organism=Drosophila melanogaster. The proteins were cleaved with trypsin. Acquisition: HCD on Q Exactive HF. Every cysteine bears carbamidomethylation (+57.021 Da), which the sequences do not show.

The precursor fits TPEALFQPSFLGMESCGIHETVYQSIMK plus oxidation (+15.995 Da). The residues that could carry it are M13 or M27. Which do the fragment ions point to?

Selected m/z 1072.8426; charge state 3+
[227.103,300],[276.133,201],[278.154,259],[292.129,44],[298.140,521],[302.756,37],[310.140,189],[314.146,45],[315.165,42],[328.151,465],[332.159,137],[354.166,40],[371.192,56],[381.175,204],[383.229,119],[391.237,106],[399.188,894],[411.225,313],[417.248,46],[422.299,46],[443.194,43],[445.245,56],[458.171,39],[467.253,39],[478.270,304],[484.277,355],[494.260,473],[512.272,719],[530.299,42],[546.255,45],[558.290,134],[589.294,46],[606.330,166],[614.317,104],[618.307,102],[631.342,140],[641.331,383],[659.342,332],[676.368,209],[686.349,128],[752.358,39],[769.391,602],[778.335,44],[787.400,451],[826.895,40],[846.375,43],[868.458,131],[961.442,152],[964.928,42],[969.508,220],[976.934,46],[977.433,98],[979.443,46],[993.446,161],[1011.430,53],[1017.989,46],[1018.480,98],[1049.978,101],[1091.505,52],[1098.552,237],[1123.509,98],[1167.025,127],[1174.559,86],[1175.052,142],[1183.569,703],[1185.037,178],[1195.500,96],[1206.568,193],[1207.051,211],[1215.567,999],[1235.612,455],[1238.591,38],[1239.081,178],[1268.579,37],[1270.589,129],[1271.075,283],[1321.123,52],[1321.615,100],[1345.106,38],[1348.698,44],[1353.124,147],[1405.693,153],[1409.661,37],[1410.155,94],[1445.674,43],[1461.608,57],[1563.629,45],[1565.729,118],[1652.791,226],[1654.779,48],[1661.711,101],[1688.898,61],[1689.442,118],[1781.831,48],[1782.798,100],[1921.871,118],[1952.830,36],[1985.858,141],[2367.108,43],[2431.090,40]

The modification is placed on M13, which gives TPEALFQPSFLGM(ox)ESCGIHETVYQSIMK. y2 at 278.154, y4 at 478.270 and y10 at 1235.612 can be explained by M13 but not by M27.

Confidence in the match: 99%
Assignments: int(PE) 227.103; int(FQ) 276.133; y2 278.154; int(YQ) 292.129; int(PEA) 298.140; b3-H2O 310.140; b3 328.151; int(PSF) 332.159; a4 371.192; b4-H2O 381.175; y3 391.237; b4 399.188; int(PEAL) 411.225; int(PSFL) 445.245; y4 478.270; a5 484.277; b5-H2O 494.260; b5 512.272; int(PEALF) 558.290; y5-NH3 589.294; y5 606.330; y10^2 618.307; a6 631.342; b6-H2O 641.331; b6 659.342; int(PEALFQ) 686.349; y6-NH3 752.358; y6 769.391; b7 787.400; y14^2 826.895; y7 868.458; y17-CH4SO^2 961.442; y16^2 964.928; y8 969.508; y17^2 993.446; y18-CH4SO^2 1017.989; y18^2 1049.978; y9 1098.552; y19^2 1123.509; y20^2 1167.025; y21-CH4SO^2 1183.569; y21-H2O^2 1206.568; y21-NH3^2 1207.051; y21^2 1215.567; y10 1235.612; y22-H2O^2 1270.589; y22-NH3^2 1271.075; y23-CH4SO^2 1321.123; y23-CH4SO^2 M+1 1321.615; y11 1348.698; y23^2 1353.124; y12 1405.693; y24^2 1409.661; y24^2 M+1 1410.155; y13 1565.729; y14 1652.791; y15 1781.831; y17-CH4SO 1921.871; y17 1985.858; b22-NH3 2431.090